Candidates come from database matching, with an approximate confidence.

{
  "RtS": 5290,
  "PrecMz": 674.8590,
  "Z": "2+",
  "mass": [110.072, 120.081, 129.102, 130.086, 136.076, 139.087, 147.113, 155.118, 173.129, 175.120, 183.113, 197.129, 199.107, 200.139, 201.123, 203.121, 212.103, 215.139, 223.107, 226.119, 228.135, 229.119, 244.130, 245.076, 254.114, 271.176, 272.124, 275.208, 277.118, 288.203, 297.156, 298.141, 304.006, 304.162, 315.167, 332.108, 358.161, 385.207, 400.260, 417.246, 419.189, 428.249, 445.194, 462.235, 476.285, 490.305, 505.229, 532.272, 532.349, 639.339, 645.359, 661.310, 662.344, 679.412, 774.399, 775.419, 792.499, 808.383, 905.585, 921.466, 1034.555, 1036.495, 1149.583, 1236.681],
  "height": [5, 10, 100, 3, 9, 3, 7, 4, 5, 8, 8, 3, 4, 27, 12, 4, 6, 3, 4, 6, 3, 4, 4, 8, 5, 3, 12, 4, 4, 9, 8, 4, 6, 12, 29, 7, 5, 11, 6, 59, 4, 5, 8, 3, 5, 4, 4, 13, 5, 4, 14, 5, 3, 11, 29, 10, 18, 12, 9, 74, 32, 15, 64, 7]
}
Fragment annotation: [(120.081, "imm F"), (183.113, "b2-NH3"), (200.139, "b2"), (229.119, "int. DI"), (244.130, "int. KD"), (245.076, "int. DE"), (271.176, "y2-NH3"), (277.118, "int. FE"), (288.203, "y2"), (297.156, "b3-H2O"), (298.141, "b3-NH3"), (315.167, "b3"), (358.161, "int. EID"), (417.246, "y3"), (428.249, "b4"), (505.229, "int. DIFE"), (532.272, "y4"), (639.339, "y10^2"), (645.359, "y5"), (774.399, "y6"), (921.466, "y7"), (1034.555, "y8"), (1149.583, "y9")]
Sequence: AKDIFEIDERI 0.99
Modifications: none
Monoisotopic mass: 1347.7034 Da
Mass error: +0.0 ppm
Bonds covered: 9 of 10
Taxon: Helicobacter cinaedi
Precursor neutral mass: 1347.703 Da
Likely interfering peptide: LSDEILFGSLKK [z=2] - y1 147.113, b2 201.123, y2 275.208, b4 445.194, y5 532.349, y6 679.412, y7 792.499, y8 905.585, y11 1236.681

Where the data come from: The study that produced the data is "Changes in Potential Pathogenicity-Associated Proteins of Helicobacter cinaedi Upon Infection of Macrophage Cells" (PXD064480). Species sampled: Helicobacter cinaedi CCUG 18818 = ATCC BAA-847. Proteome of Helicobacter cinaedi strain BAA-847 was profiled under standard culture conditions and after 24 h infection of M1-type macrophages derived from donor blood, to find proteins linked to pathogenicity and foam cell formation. Experimental condition: strain: ATCC BAA-847. Proteins were proteolysed with trypsin. Instrument: Q Exactive HF.